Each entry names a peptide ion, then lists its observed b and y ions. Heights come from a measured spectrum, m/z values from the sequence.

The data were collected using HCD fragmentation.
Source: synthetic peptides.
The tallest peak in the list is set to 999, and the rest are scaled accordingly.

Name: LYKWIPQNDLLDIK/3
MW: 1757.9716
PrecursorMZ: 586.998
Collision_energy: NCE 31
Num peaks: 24
147.11 240 y1
260.20 799 y2
277.15 140 b2
375.22 180 y3
401.24 30 b6++
405.25 140 b3
465.27 20 b7++
488.31 220 y4
528.29 999 y9++
584.83 20 y10++
591.33 519 b4
601.39 290 y5
704.41 829 b5
716.42 300 y6
741.92 290 y12++
801.47 60 b6
823.45 140 y13++
830.46 699 y7
929.52 20 b7
958.52 180 y8
1055.57 649 y9
1158.59 20 b9
1168.66 80 y10
1354.74 60 y11

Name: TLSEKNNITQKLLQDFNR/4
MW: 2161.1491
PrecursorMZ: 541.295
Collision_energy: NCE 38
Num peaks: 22
175.12 200 y1
215.14 430 b2
289.16 100 y2
302.17 40 b3
340.16 100 y5++
436.23 589 y3
517.29 240 y8++
551.26 500 y4
581.32 70 y9++
625.34 50 b16+++
631.85 330 y10++
673.35 50 b6
679.32 749 y5
688.39 90 y11++
745.41 160 y12++
787.39 80 b7
792.40 999 y6
866.48 80 y14++
905.48 839 y7
1033.58 320 y8
1161.64 80 y9
1262.69 140 y10

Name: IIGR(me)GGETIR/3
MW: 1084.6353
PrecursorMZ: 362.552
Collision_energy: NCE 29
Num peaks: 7
175.12 110 y1
389.25 40 y3
430.24 829 y8++
486.78 999 y9++
575.31 10 y5
632.34 90 y6
798.45 20 b8

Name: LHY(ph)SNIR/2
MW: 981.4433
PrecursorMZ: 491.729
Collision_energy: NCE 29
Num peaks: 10
175.12 40 y1
251.15 230 b2
288.20 10 y2
435.19 999 y6++
489.28 90 y4
494.18 40 b3
695.25 30 b5
732.31 519 y5
808.34 10 b6
869.37 50 y6

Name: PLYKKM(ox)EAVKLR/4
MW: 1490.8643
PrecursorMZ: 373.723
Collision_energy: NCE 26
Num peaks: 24
175.12 84 y1
208.65 42 y3++
211.14 105 b2
258.19 21 y4++
288.20 326 y2
293.71 74 y5++
315.70 21 b5++
330.86 21 y8+++
358.23 200 y6++
416.30 284 y3
427.92 662 y10+++
431.74 63 y7++
439.92 11 b11+++
453.74 21 b7++
465.61 999 y11+++
489.26 95 b8++
495.79 189 y8++
515.37 63 y4
538.79 63 b9++
559.84 231 y9++
586.40 42 y5
641.37 147 y10++
715.45 21 y6
862.48 11 y7

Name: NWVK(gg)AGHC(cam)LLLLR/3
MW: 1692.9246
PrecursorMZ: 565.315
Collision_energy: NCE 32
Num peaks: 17
175.12 230 y1
288.20 80 y2
301.13 210 b2
400.20 90 b3
401.29 120 y3
462.78 100 y7++
491.29 90 y8++
514.37 170 y4
526.81 160 y9++
627.46 190 y5
647.87 949 y10++
697.41 999 y11++
787.49 370 y6
790.45 130 y12++
924.54 70 y7
981.57 270 y8
1052.60 340 y9

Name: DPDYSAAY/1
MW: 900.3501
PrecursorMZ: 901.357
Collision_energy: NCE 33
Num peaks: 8
182.08 40 y1
213.09 559 b2
253.12 60 y2
328.11 999 b3
491.18 180 b4
578.21 150 b5
649.25 140 b6
720.28 80 b7

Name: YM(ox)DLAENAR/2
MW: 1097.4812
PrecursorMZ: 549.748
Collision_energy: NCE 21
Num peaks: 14
175.12 30 y1
246.16 30 y2
311.11 500 b2
360.20 90 y3
426.13 230 b3
468.22 190 y8++
489.24 220 y4
539.22 170 b4
560.28 529 y5
610.25 70 b5
673.36 170 y6
739.30 30 b6
788.39 999 y7
935.43 70 y8